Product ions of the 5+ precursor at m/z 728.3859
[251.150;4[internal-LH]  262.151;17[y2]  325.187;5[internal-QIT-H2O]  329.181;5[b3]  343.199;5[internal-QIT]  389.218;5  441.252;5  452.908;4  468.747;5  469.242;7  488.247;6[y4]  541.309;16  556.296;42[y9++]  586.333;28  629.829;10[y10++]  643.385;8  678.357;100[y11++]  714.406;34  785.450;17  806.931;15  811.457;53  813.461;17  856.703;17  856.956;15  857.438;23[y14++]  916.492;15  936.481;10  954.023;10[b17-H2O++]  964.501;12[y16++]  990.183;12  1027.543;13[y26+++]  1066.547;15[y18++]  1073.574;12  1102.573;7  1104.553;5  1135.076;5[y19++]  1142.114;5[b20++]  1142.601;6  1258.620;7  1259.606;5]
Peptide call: SQITQLESLKQLHGFTITEQPFPLQREPESR 90%
PTMs: none | Calculated mass: 3636.8900 Da | Precursor error: +0.9 ppm | Matched intensity: 46% | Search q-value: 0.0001 | From protein: Centrosomal protein of 55 kDa (Cep55, Q8BT07) | Organism: Mus musculus | Precursor neutral mass: 3636.893 Da

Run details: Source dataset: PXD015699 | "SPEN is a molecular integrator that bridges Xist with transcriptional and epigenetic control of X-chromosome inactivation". The origin of the sample is Mus musculus. Recorded for this sample: material: nuclear extract; extract: GFP-trap immunoprecipitate. Protease used: trypsin. Measured on Q Exactive HF-X (HCD).